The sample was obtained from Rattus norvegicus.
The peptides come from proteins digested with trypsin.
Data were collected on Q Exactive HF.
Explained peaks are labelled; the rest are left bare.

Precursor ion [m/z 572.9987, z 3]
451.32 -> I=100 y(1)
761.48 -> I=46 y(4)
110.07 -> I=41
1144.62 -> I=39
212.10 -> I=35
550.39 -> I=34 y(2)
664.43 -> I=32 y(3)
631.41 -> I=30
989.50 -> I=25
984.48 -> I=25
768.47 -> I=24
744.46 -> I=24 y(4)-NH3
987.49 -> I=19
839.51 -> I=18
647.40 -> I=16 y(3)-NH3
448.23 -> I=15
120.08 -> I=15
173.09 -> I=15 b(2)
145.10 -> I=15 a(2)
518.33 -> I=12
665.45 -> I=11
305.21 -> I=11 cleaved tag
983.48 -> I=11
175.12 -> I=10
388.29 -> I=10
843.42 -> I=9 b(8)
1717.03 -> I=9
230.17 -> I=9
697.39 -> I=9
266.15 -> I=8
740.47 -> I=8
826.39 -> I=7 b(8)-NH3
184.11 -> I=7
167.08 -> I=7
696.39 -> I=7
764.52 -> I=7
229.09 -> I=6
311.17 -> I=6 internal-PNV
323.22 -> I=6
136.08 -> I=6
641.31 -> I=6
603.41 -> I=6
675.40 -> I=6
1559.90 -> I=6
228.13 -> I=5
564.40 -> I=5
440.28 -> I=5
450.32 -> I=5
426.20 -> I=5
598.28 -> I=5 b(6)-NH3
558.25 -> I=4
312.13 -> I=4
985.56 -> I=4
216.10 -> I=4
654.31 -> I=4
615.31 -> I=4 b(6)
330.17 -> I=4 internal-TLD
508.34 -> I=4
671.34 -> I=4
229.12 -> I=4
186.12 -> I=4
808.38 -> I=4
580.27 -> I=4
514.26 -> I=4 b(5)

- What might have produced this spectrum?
  TALNNTLDLPNVK[TMTpro] (confidence 0.99)